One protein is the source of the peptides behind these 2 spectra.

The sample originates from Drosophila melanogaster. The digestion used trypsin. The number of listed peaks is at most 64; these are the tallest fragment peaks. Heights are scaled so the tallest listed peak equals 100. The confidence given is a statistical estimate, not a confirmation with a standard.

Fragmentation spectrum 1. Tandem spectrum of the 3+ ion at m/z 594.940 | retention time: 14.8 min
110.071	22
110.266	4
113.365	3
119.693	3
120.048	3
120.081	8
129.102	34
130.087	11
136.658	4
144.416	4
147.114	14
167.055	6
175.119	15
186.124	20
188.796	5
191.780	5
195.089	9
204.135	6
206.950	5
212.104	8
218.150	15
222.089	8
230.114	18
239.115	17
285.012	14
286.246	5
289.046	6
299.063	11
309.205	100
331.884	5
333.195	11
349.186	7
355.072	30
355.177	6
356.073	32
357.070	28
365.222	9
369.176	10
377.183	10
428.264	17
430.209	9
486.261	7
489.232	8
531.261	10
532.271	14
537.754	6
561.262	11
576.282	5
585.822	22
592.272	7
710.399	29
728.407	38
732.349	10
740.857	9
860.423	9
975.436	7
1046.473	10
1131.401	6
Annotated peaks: 110.07 (Imm-H) | 129.10 (y1-H2O) | 130.09 (y1-NH3) | 147.11 (y1) | 239.12 (b2) | 369.18 (b6 2+) | 532.27 (y5) | 561.26 (y16 3+) | 592.27 (y12 2+) | 732.35 (y7) | 860.42 (y9) | 975.44 (y10) | 1046.47 (y11)
Best match: THM[Oxidation]TLHADGAEAPNSSK 0.99

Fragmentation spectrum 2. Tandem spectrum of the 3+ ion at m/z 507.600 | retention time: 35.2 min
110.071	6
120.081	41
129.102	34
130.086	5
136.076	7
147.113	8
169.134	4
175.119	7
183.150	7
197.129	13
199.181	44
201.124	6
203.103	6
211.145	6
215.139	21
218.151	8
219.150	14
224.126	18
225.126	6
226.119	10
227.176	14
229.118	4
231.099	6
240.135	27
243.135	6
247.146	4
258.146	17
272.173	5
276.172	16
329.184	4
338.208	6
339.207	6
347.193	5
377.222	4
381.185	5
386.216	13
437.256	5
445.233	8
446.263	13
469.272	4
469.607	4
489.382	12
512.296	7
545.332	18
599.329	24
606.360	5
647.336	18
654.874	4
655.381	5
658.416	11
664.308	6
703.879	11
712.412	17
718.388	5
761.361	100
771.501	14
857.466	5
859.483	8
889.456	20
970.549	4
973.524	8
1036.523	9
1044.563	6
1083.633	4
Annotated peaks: 110.07 (Imm-H) | 120.08 (Imm-F) | 175.12 (y1) | 219.15 (a2) | 247.15 (b2) | 512.30 (y4) | 599.33 (y5) | 712.41 (y6) | 859.48 (y7) | 973.52 (y8) | 1044.56 (y9)
Best match: VFTEANFLSSHLR 0.99

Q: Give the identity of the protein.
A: Zinc finger protein indra (indra, Q8IRH5).

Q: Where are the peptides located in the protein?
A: THMTLHADGAEAPNSSK (464-480), VFTEANFLSSHLR (718-730).

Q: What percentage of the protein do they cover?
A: 30 out of 733 residues (4%).